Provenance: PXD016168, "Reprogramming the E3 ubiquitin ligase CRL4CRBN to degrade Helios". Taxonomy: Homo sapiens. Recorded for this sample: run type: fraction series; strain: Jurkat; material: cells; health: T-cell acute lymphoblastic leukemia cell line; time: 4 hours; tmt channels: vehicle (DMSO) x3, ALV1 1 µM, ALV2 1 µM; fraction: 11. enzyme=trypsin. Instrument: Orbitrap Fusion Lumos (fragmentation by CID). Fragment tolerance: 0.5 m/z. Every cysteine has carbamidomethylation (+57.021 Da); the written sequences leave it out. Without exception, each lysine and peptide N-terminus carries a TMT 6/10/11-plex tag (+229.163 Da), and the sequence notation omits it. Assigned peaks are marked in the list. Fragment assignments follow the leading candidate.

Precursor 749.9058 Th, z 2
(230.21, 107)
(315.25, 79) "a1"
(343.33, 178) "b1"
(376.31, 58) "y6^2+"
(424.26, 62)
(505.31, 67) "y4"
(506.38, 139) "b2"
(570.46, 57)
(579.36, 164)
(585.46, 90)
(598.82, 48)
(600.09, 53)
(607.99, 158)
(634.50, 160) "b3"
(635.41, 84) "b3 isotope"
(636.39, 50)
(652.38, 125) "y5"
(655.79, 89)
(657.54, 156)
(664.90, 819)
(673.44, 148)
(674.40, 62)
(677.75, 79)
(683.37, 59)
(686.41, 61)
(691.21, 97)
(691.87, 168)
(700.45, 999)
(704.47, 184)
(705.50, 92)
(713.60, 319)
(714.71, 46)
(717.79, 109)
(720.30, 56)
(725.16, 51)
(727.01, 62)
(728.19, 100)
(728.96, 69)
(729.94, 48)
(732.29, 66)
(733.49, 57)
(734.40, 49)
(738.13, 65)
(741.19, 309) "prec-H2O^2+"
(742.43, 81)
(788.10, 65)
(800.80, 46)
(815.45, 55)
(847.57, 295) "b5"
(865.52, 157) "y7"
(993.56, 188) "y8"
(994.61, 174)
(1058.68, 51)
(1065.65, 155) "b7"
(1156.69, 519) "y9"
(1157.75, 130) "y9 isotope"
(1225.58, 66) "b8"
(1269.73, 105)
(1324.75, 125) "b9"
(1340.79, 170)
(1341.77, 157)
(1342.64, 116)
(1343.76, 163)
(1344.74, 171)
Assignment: LYQNVFACVR
Conf.: high, 99%
PTMs: only the fixed ones
Formula: C65[13C]4H108N17[15N]O17S
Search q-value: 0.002
Taxon: Homo sapiens
Observed mass: 1497.797 Da